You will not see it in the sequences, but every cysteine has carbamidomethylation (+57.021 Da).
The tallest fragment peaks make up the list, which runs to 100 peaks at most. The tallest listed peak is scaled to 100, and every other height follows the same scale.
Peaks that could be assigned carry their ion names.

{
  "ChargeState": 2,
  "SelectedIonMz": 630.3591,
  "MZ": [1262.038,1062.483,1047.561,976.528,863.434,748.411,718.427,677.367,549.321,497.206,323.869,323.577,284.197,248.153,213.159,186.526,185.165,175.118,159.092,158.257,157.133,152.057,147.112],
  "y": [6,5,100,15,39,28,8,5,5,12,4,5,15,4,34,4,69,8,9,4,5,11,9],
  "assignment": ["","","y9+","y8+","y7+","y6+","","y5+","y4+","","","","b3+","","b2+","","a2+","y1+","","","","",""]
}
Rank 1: IVALN[Deamidated]AQNFLR (99%)
PTMs: deamidation on N5; Mass error: +0.2 ppm; Share of listed intensity explained: 79%; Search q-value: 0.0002; Protein match: rRNA 2'-O-methyltransferase fibrillarin (fib-1, Q22053); Location: 276-286; Protein's organism: Caenorhabditis elegans; Precursor neutral mass: 1258.704 Da; Stretches of unproven order: I1-V2, N8-L10

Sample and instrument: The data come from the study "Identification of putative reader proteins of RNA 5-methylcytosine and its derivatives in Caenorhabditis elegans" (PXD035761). The sample was obtained from Caenorhabditis elegans. Sample conditions: material: whole worm lysate, RNA bait pulldown; time: gravid adult; medium: NGM plates with E. coli HB101. Cleavage enzyme: trypsin. The peptides were measured on Q Exactive. Where isotope peaks gave a fragment's charge, it was converted to its singly charged m/z.